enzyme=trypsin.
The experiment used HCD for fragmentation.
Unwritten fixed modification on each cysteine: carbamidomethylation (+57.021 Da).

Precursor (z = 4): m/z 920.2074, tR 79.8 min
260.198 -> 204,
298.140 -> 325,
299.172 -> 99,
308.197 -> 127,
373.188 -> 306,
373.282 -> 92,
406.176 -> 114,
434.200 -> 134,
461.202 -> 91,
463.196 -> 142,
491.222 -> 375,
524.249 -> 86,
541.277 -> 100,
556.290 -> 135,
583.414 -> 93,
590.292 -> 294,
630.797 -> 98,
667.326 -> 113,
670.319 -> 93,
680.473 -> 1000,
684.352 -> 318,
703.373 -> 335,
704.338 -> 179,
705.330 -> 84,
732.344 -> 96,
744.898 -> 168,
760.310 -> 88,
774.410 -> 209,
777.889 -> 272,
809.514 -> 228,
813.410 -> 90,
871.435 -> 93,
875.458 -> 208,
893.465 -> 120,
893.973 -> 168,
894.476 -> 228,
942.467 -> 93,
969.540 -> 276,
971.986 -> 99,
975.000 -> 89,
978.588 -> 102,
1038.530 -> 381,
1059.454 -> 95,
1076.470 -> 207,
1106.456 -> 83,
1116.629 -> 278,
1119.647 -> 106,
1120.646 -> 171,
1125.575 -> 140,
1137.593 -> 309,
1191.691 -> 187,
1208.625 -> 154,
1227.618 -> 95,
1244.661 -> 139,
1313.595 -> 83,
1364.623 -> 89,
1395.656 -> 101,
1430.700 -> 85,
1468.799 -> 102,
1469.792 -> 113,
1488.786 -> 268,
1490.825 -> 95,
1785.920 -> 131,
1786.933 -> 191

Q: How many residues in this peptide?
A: 32 residues.

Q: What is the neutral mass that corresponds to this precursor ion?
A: Taking the proton mass 1.00728 off the m/z and then multiplying by 4 gives 3676.800 Da.

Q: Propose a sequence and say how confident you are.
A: GLQQNYQDEIAAVGNQYPAEPFQFCEPPLILK
Certainty: firm, 99%

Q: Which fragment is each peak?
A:
y(2) 260.198
y(3) 373.282
y(5) 583.414
y(6) 680.473
y(7) 809.514
y(8) 969.540
y(9) 1116.629
y(10) 1244.661
y(12) 1488.786
y(12)^2+ 744.898
y(15) 1785.920
y(15)^2+ 893.465
y(16)^2+ 975.000
b(3) 299.172
b(5) 541.277
b(6) 704.338
b(9) 1076.470
b(13) 1430.700
b(5)-17 524.249
b(9)-17 1059.454
b(12)-18 1313.595
PAE internal 298.140
PPL internal 308.197
PFQ internal 373.188
YPAE internal 461.202
GNQY internal 463.196
PAEPFQ internal 670.319
y(15)^2+ isotope 893.973
y(15)^2+ 2nd isotope 894.476
y(15) isotope 1786.933

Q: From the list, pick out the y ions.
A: y2, y3, y5, y6, y7, y8, y9, y10, y12, y15 and y16.

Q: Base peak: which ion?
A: The peak at m/z 680.473 belongs to y(6), i.e. the last 6 residues (PPLILK), charge 1+.